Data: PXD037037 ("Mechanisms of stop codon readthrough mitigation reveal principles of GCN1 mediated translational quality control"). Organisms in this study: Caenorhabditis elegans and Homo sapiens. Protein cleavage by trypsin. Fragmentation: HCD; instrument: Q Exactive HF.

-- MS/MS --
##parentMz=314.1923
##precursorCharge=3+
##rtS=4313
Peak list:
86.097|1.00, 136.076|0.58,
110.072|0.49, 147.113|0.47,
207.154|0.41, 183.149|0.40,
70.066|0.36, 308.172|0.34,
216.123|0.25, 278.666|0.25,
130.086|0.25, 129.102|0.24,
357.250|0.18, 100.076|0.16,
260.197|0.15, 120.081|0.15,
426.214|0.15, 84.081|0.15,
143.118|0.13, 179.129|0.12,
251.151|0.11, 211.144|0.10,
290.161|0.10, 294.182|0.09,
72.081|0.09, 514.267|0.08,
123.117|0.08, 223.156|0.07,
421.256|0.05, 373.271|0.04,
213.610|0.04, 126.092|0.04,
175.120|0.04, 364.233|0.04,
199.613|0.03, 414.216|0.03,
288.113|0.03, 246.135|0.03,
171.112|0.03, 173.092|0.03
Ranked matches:
- GLHIYPIK (prob. 99%)
Modifications: none | Formula: C46H73N11O10 | Monoisotopic mass: 939.5542 Da | Error: +0.9 ppm | Explained intensity: 73% | Bonds covered: 6 of 7 | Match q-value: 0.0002 | Protein: MOSC domain-containing protein (CELE_F53E10.1, P91321) | Taxon: Caenorhabditis elegans
Identified fragments: y1 147.11; y2 260.20; y3 357.25; y3 2+ 179.13; b2 171.11; b3 308.17; b4 421.26; y1-H2O 129.10; y1-NH3 130.09; b3-H2O 290.16; a2 143.12; int(PI-CO) 183.15; int(PI) 211.14; int(LH-CO) 223.16; int(LH) 251.15; int(LHI) 364.23; int(HIY) 414.22; immonium P 70.07; immonium K-NH3 84.08; immonium L/I 86.10; immonium H 110.07; immonium Y 136.08